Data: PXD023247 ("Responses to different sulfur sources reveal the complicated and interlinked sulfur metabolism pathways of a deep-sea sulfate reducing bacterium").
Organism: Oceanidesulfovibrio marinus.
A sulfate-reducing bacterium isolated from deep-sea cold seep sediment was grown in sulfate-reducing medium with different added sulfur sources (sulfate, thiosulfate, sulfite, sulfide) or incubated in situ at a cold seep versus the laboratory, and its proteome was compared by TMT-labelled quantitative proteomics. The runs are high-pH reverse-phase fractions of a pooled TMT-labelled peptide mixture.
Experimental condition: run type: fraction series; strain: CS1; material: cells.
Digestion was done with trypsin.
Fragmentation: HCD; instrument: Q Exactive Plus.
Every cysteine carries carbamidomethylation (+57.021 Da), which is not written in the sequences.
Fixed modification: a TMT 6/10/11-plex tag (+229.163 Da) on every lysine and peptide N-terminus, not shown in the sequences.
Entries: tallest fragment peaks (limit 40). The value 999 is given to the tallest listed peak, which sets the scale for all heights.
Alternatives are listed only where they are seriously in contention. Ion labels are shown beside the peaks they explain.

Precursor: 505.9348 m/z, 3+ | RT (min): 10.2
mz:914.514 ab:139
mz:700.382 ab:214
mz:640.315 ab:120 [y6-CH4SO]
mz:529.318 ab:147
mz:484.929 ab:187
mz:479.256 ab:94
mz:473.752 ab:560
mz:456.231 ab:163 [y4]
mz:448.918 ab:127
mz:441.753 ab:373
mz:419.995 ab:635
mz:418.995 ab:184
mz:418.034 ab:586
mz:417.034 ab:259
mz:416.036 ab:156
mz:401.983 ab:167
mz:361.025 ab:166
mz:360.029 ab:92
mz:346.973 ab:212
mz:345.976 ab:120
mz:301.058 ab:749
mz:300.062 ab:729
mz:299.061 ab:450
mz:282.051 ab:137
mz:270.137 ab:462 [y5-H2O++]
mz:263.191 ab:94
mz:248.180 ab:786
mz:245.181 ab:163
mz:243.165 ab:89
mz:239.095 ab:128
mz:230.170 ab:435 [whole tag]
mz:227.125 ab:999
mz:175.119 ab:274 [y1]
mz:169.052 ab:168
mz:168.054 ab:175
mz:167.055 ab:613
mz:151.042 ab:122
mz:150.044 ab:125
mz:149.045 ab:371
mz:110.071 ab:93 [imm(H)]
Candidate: LANGNIM(ox)TGSHR (confidence 0.60)